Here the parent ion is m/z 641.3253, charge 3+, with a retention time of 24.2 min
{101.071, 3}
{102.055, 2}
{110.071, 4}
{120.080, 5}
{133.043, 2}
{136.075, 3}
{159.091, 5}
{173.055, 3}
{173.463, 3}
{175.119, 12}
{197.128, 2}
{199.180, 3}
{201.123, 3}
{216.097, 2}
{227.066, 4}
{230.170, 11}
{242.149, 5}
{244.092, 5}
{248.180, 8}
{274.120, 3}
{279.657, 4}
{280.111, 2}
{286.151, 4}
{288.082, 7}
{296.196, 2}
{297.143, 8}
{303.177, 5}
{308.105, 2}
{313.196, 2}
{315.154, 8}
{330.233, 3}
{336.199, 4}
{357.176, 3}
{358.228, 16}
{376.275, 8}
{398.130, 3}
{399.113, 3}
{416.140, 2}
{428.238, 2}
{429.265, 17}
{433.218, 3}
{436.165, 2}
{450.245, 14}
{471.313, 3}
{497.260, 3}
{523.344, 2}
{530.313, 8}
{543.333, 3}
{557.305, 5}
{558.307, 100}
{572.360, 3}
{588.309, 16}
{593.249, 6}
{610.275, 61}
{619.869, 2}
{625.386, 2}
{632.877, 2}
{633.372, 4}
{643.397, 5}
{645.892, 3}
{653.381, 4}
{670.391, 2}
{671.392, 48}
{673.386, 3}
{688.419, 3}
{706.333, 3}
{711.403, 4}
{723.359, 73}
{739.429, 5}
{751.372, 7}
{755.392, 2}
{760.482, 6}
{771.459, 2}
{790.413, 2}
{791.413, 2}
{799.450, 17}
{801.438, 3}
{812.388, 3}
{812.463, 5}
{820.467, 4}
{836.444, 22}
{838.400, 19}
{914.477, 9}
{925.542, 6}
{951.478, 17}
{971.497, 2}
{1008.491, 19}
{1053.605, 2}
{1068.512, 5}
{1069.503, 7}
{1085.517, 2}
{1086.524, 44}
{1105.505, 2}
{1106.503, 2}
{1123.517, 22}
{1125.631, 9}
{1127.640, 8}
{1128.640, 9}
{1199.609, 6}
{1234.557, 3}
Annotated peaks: {"y1": 175.119, "y2": 303.177, "y3": 450.245, "y4": 610.275, "y5": 723.359, "y6": 836.444, "y7": 951.478, "y8": 1008.491, "y9": 1123.517, "b1": 358.228, "b2": 429.265, "b3": 558.307, "b4": 671.392, "b5": 799.450, "b6": 914.477, "b7": 971.497, "b8": 1086.524, "b9": 1199.609, "y2-NH3": 286.151, "y3-NH3": 433.218, "y4-NH3": 593.249, "y5-NH3": 706.333, "y9-H2O": 1105.505, "y10-NH3": 1234.557, "b4-H2O": 653.381, "b8-H2O": 1068.512, "b8-NH3": 1069.503, "a1": 330.233, "a3": 530.313, "a4": 643.397, "a5": 771.459, "internal DG": 173.055, "internal QD-CO": 216.097, "internal LQ": 242.149, "internal QD": 244.092, "internal IC[Carbamidomethyl]": 274.120, "internal C[Carbamidomethyl]F-CO": 280.111, "internal DGD": 288.082, "internal C[Carbamidomethyl]F": 308.105, "internal LQD": 357.176, "internal QDGD": 416.140, "internal C[Carbamidomethyl]FQ": 436.165, "imm Q": 101.071, "imm E": 102.055, "imm F": 120.080, "imm C(cam)": 133.043, "intact tag": 230.170, "y9-H2O M+1": 1106.503}
Leading candidate: [TMT6plex]-QAELQDGDIIC[Carbamidomethyl]FQR (0.99)
Modifications: a TMT 6/10/11-plex tag on the N-terminus and carbamidomethylation on C11
Precursor mass error: -1.3 ppm
Matched intensity: 73%
Backbone bonds with an ion: 13 of 13
From protein: ubiquitinyl hydrolase 1 (CTHT_0061210, G0SF90)
Taxon: Chaetomium thermophilum
Neutral mass: 1920.954 Da

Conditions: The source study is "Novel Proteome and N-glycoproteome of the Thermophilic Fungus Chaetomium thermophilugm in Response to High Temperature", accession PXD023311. The sample originates from Thermochaetoides thermophila. Recorded for this sample: strain: CGMCC 3.17990; material: mycelium; medium: CCM medium; time: 3 days growth; temperature: 30, 50 and 55 °C mixed in one TMT set; fraction: 9. Protease: trypsin. Run on Q Exactive Plus, fragmented with HCD.